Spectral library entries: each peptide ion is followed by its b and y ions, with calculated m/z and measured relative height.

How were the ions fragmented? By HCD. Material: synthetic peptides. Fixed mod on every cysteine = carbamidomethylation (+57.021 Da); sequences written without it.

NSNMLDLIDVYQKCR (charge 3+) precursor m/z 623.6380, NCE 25
175.119(200) "y1" / 202.082(4299) "b2" / 316.125(1300) "b3" / 335.150(400) "y2" / 377.687(200) "y5++" /
427.221(800) "y6++" / 447.166(700) "b4" / 463.245(300) "y3" / 484.735(800) "y7++" / 541.277(1400) "y8++" /
591.303(500) "y4" / 597.819(1899) "y9++" / 655.332(8398) "y10++" / 711.874(9399) "y11++" / 754.366(900) "y5" /
777.394(6899) "y12++" / 834.416(10000) "y13++" / 853.435(600) "y6" / 877.932(2400) "y14++" / 968.462(1500) "y7" /
1081.546(600) "y8" / 1309.657(300) "y10"

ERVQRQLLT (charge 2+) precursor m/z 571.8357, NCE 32
120.066(1300) "y1" / 233.150(1400) "y2" / 286.151(1400) "b2" / 335.193(2400) "b5++" / 385.219(900) "b3" /
399.222(2000) "b6++" / 455.764(2600) "b7++" / 507.314(10000) "y8++" / 512.307(7900) "b8++" / 513.278(700) "b4" /
630.393(400) "y5" / 669.379(800) "b5" / 758.452(1100) "y6" / 857.520(2700) "y7"

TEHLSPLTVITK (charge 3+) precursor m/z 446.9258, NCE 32
147.113(3101) "y1" / 230.660(300) "y4++" / 231.098(500) "b2" / 248.160(9702) "y2" / 281.184(200) "y5++" /
284.640(1100) "b5++" / 333.166(5400) "b6++" / 361.245(7598) "y3" / 368.156(3899) "b3" / 386.252(1200) "y7++" /
389.708(300) "b7++" / 440.232(500) "b8++" / 460.313(3701) "y4" / 481.241(2200) "b4" / 561.361(10000) "y5" /
568.273(8398) "b5" / 665.325(1700) "b6" / 674.445(1200) "y6" / 771.497(600) "y7" / 778.409(1000) "b7" /
879.457(300) "b8"

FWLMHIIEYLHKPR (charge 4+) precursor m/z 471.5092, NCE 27
175.119(500) "y1" / 269.166(1700) "y4++" / 272.172(2500) "y2" / 334.155(1700) "b2" / 400.267(1801) "y3" /
407.240(900) "y6++" / 435.919(7300) "y10+++" / 447.239(400) "b3" / 471.761(4700) "y7++" / 479.599(2600) "y11+++" /
517.294(10000) "y12+++" / 528.303(3000) "y8++" / 537.326(1700) "y4" / 579.320(8398) "y13+++" / 584.846(3401) "y9++" /
650.410(700) "y5" / 653.375(3899) "y10++" / 718.895(1801) "y11++" / 775.437(800) "y12++" / 813.473(700) "y6" /
942.516(400) "y7" / 1055.600(400) "y8"

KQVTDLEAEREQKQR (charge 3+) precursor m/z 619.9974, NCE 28
522.781(909) "y8++" / 643.844(3635) "y10++" / 751.882(4546) "y12++" / 801.416(9092) "y13++" / 865.445(10000) "y14++"